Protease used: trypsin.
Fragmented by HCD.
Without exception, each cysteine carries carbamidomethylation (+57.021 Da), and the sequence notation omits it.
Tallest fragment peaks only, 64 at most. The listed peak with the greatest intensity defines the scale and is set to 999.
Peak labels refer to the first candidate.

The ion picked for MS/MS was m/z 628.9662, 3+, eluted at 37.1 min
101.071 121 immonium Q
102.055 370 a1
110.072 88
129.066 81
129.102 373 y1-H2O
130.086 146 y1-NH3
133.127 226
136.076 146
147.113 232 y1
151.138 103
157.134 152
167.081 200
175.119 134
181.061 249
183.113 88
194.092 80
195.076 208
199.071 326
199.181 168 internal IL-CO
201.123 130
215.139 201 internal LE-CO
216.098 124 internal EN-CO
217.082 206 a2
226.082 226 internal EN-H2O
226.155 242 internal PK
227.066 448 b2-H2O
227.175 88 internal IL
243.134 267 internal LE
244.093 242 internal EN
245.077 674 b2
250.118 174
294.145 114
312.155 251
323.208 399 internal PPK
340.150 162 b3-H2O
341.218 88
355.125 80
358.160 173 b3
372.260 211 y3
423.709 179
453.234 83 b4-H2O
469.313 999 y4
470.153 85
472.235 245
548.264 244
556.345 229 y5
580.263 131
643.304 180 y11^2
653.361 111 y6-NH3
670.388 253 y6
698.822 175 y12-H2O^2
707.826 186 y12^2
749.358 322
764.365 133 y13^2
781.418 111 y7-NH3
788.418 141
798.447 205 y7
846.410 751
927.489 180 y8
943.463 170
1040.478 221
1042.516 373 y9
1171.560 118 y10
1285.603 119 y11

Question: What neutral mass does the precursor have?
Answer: Take the m/z, subtract 1.00728, multiply what remains by 3, and you get 1883.877 Da.

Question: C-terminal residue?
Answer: That is lysine (K).

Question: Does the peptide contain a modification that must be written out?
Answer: Modifications to report: none.

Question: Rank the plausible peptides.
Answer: EDILENEDEQNSPPKK
Certainty: 0.99

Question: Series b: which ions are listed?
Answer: b2 and b3.

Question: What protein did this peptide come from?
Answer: Sister chromatid cohesion protein PDS5 homolog B (PDS5B, Q9NTI5), residues 1272 to 1287.